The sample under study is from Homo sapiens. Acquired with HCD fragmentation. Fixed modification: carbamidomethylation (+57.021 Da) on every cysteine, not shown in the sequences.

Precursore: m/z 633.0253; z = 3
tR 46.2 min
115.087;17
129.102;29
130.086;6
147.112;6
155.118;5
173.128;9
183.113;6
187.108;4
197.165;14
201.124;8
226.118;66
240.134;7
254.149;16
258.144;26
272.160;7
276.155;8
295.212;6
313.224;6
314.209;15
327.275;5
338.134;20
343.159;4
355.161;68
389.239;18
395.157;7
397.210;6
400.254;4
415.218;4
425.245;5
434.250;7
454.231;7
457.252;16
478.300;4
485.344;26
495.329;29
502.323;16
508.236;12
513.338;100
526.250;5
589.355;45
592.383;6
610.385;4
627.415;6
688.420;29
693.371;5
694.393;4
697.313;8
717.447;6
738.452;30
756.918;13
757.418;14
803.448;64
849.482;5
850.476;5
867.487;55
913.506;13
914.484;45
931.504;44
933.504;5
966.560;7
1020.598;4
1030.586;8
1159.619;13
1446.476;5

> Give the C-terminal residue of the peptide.
Lysine [K].

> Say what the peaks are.
- 129.102: y1-H2O
- 130.086: y1-NH3
- 147.112: y1
- 173.128: int(SL-CO)
- 183.113: int(SL-H2O)
- 187.108: int(VS)
- 201.124: int(SL)
- 226.118: int(PQ)
- 254.149: int(IAS-H2O)
- 258.144: y2-H2O
- 272.160: int(IAS)
- 276.155: y2
- 295.212: b3-H2O
- 313.224: b3
- 314.209: int(SLL)
- 343.159: int(VQD)
- 355.161: int(PQE)
- 389.239: y3
- 400.254: b4
- 415.218: int(DVSL)
- 425.245: b8-H2O++
- 434.250: b8++
- 454.231: int(PQEV)
- 457.252: y8-H2O++
- 485.344: a5
- 495.329: b5-H2O
- 502.323: y4
- 513.338: b5
- 589.355: y5
- 592.383: b6-H2O
- 688.420: y6
- 697.313: int(PQEVQD)
- 738.452: b7
- 803.448: y7
- 849.482: b8-H2O
- 867.487: b8
- 913.506: y8-H2O
- 914.484: y8-NH3
- 931.504: y8
- 966.560: b9
- 1159.619: y10

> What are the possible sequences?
{"KIASLPQEVQDVSLLEK": 0.99}

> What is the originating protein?
Regulation of nuclear pre-mRNA domain-containing protein 1B (RPRD1B, Q9NQG5), residues 200 to 216.

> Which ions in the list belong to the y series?
y1, y2, y3, y4, y5, y6, y7, y8 and y10.

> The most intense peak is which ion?
m/z 513.338 corresponds to b5, i.e. the first 5 residues (KIASL), charge 1+.

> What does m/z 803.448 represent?
Assignment for m/z 803.448: y7, i.e. the last 7 residues (DVSLLEK), charge 1+.